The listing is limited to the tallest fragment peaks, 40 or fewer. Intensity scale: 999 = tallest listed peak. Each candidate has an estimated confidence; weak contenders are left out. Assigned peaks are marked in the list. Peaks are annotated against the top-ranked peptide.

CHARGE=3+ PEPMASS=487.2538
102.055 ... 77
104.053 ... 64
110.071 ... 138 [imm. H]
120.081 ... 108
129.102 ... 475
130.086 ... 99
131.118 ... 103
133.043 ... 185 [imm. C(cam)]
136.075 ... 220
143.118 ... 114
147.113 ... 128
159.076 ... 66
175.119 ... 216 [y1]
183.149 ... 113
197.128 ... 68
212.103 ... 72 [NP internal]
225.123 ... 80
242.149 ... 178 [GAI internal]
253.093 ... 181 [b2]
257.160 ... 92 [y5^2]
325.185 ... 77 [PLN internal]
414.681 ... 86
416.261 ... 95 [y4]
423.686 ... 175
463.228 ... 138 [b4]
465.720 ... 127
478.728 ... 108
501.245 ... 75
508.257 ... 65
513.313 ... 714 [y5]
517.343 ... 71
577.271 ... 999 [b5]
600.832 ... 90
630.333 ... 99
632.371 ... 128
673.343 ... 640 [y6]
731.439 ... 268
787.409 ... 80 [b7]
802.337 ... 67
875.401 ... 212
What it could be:
1. HDPLNPLC[+57.0215]PGAIR	0.99
Formula: C63H102N20O18S | Backbone bonds with an ion: 7 of 12 | Taxon: Homo sapiens

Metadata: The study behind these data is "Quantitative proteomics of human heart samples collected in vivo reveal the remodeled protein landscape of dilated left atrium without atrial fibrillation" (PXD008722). In terms of species, the sample is from Homo sapiens. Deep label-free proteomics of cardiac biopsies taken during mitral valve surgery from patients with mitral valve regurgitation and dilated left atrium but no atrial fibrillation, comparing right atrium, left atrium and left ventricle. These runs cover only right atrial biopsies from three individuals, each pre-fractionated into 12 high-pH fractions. Experimental condition: material: right atrium biopsy; clinical group: mitral valve regurgitation; fraction: 4. The peptides result from digestion with trypsin. Acquired on Q Exactive with HCD.